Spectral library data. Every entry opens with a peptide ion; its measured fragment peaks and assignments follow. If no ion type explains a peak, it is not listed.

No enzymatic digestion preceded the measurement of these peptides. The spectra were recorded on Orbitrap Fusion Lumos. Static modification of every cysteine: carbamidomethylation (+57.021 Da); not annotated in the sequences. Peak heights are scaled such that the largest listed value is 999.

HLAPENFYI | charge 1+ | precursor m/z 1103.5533
(110.071 308) = Imm-H,(120.080 116) = Imm-F,
(136.075 155) = Imm-Y,(223.155 384) = a2,
(251.149 999) = b2,(295.164 126) = y2,
(298.138 98) = internal APE,(322.186 437) = b3,
(341.144 795) = internal PEN,(373.150 67) = internal ENF-H2O,
(391.160 75) = internal ENF,(412.180 141) = internal APEN,
(425.180 125) = internal NFY,(488.212 479) = internal PENF,
(548.280 72) = b5,(645.296 74) = b6-NH3,
(651.278 164) = internal PENFY,(662.324 110) = b6,
(764.361 85) = y6-H2O,(765.340 86) = y6-NH3,
(781.398 142) = a7,(782.370 246) = y6,
(809.391 165) = b7,(853.405 121) = y7,
(972.450 107) = b8
How sure: very high

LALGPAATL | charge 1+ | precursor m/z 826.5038
(157.133 217) = a2,(185.128 307) = b2,
(226.118 833) = internal GPA,(240.133 891) = internal PAA,
(242.148 257) = internal ALG,(268.164 306) = internal LGP,
(286.175 358) = y3-H2O,(297.154 978) = internal GPAA,
(339.202 357) = internal ALGP,(341.180 433) = internal PAAT,
(357.212 173) = y4-H2O,(454.263 473) = y5-H2O,
(472.274 999) = y5,(495.327 206) = a6,
(505.312 169) = b6-H2O,(511.285 549) = y6-H2O,
(523.323 203) = b6,(529.298 355) = y6,
(576.349 149) = b7-H2O,(594.358 239) = b7,
(624.368 215) = y7-H2O,(642.377 136) = y7,
(677.397 149) = b8-H2O,(695.405 145) = b8
How sure: very high